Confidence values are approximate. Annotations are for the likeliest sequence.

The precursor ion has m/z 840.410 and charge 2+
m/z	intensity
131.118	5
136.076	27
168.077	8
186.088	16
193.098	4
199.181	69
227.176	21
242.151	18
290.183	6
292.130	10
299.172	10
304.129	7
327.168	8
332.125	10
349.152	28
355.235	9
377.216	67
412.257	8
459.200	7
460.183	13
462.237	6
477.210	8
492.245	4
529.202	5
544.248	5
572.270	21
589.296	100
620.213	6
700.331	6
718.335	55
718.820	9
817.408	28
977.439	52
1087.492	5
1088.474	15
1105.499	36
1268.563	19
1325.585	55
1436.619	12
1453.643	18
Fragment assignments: {"y2": 290.183, "y3": 377.216, "y4": 492.245, "y5": 589.296, "y6": 718.335, "y7": 817.408, "y8": 977.439, "y9": 1105.499, "y10": 1268.563, "y11": 1325.585, "y12": 1453.643, "b2": 227.176, "b3": 355.235, "b4": 412.257, "y5-NH3": 572.270, "y6-H2O": 700.331, "y9-H2O": 1087.492, "y9-NH3": 1088.474, "y9-H2O^2": 544.248, "y12-NH3": 1436.619, "a2": 199.181, "int(QG)": 186.088, "int(IQ)": 242.151, "int(YQ)": 292.130, "int(IQG)": 299.172, "int(QGY)": 349.152, "int(IQGY)": 462.237, "int(QGYQ)": 477.210, "immonium Y": 136.076}
Hits:
1. IIQGYQC[+57.0215]VEPDSTR[+14.0157] [very likely, 85%]
Formula: C71H114N20O25S | Calculated mass: 1678.7985 Da | Intensity explained: 90% | Protein: Hydrazine synthase subunit alpha (kuste2861, Q1Q0T2) | Taxon: Kuenenia stuttgartiensis | Order not fixed by the main ion series: T13-R14

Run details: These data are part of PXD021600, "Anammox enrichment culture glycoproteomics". The study covers Candidatus Kuenenia stuttgartensis and Candidatus Brocadia sapporoensis. Sample details: material: enrichment culture biomass. Peptides were generated by digestion with trypsin. Instrument used: Q Exactive. Fragmentation used: HCD.